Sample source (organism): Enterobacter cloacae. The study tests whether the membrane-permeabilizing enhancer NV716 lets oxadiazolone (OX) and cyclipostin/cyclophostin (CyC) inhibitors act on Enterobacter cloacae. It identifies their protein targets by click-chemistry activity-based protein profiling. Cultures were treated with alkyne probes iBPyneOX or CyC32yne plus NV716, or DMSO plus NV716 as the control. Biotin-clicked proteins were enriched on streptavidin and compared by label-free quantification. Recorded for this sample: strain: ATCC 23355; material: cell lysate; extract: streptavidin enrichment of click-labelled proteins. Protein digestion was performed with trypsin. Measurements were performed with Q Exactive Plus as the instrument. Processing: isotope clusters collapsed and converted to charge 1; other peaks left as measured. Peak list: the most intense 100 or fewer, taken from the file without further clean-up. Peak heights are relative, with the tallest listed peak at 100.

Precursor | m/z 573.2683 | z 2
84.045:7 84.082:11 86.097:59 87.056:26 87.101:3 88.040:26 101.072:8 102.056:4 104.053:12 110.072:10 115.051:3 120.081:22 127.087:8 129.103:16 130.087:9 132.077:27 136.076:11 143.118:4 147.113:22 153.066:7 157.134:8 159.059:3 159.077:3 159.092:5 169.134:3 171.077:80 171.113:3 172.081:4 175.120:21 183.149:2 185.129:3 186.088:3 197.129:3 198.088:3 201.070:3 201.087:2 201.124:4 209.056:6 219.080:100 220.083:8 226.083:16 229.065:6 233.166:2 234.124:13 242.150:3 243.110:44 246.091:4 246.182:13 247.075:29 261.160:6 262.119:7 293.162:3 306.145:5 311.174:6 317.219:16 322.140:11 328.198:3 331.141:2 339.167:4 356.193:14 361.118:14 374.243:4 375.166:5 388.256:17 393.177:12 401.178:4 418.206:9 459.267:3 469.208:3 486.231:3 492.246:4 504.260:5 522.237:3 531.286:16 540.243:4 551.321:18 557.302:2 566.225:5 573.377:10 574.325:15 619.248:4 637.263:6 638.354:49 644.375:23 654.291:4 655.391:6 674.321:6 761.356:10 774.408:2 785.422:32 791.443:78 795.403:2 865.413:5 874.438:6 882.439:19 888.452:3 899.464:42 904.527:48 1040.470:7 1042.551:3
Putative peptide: DMNFSYAAVK
ID confidence: 99%
Next best: none
Modified residues: none
Formula: C51H76N12O16S
Theoretical neutral mass: 1144.5223 Da
Precursor mass error: -0.2 ppm
Share of listed intensity explained: 43%
Neutral mass: 1144.522 Da
Residues the ladder does not order: D1-M2
Annotation: 84.082 = immonium K-NH3; 87.056 = immonium N; 88.040 = a1; 104.053 = immonium M; 120.081 = immonium F; 129.103 = y1-H2O; 130.087 = y1-NH3; 136.076 = immonium Y; 147.113 = y1; 219.080 = a2; 220.083 = a2 isotope; 229.065 = b2-H2O; 242.150 = internal-AAV; 246.182 = y2; 247.075 = b2; 306.145 = internal-YAA; 317.219 = y3; 322.140 = internal-SYA; 361.118 = b3; 388.256 = y4; 393.177 = internal-SYAA; 469.208 = internal-FSYA; 551.321 = y5; 638.354 = y6; 785.422 = y7; 882.439 = y8-NH3; 899.464 = y8